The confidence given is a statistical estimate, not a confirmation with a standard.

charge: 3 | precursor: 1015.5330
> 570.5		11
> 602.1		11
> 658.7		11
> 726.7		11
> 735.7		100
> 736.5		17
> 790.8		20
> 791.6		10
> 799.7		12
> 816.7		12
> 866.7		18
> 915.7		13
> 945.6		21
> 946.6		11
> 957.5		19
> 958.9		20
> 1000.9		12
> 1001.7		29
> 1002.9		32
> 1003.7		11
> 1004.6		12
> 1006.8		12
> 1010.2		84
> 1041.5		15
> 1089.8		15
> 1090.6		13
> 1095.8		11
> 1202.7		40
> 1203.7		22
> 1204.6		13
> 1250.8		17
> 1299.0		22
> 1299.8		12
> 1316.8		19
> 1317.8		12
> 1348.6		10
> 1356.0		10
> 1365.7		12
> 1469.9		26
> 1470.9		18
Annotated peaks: 570.5 = y5, 816.7 = y7, 915.7 = y8, 1202.7 = y11, 602.1 = y11^2, 658.7 = y12^2, 1469.9 = y14, 735.7 = y14^2, 799.7 = y15^2, 1002.9 = y19^2, 1095.8 = y21^2, 1299.0 = y25^2, 1356.0 = y27^2, 958.9 = y28^3, 1041.5 = b10, 1348.6 = b13, 1000.9 = b20^2, 957.5 = b28^3, 1203.7 = y11 iso1, 1470.9 = y14 iso1
Peptide: [Carbamyl]-KYGGPPPDSVYSGVQPGIGTEVFVGKIPR - 70%; else other - 30%
Neutral mass: 3043.577 Da

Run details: The sample under study is from Homo sapiens. Digestion protease: trypsin. Precursors were fragmented using HCD; instrument: Orbitrap Fusion Lumos. Expect fragment mass errors of up to 0.5 m/z.